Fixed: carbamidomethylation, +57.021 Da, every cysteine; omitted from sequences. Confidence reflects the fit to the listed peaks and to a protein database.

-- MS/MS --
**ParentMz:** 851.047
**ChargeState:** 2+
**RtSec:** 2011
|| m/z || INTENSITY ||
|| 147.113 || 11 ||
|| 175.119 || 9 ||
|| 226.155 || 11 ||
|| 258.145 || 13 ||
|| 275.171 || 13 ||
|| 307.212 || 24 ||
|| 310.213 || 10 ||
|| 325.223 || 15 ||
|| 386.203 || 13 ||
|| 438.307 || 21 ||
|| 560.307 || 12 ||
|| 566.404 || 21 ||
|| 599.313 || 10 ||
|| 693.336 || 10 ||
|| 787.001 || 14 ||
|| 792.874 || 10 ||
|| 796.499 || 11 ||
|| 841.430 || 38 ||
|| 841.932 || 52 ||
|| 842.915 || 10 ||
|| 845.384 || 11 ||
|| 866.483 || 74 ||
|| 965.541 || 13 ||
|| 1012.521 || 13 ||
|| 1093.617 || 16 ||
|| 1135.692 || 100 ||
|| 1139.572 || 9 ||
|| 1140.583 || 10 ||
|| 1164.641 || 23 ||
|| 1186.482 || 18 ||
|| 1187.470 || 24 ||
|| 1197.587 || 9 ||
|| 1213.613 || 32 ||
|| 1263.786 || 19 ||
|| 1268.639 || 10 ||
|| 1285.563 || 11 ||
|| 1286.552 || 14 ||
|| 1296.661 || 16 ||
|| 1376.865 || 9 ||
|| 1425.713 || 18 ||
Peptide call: KPVLKPNKPLILANR 99%
Mods: none | Theoretical neutral mass: 1700.0825 Da | Share of listed intensity explained: 34% | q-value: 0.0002 | Source protein: Small ribosomal subunit protein mS37 (CHCHD1, Q96BP2) | Species: Homo sapiens | Precursor neutral mass: 1700.079 Da
Fragment ions: y1 at 175.119 | b2 at 226.155 | b3-H2O at 307.212 | PVL internal at 310.213 | b3 at 325.223 | b4 at 438.307 | b5 at 566.404 | y14^2 at 787.001 | y7 at 796.499 | y10 at 1135.692 | y11 at 1263.786 | y12 at 1376.865

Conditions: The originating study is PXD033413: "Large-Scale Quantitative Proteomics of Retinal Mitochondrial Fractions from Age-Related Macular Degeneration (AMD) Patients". Material from Homo sapiens was analysed. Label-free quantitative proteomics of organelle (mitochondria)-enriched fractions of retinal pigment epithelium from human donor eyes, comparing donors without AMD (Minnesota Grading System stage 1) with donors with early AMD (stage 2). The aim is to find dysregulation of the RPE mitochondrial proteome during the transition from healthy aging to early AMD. The sample: material: retinal pigment epithelium, organelle-enriched fraction; clinical group: no AMD (Minnesota Grading System stage 1). Proteolysis: trypsin. Data were collected on Orbitrap Fusion Lumos.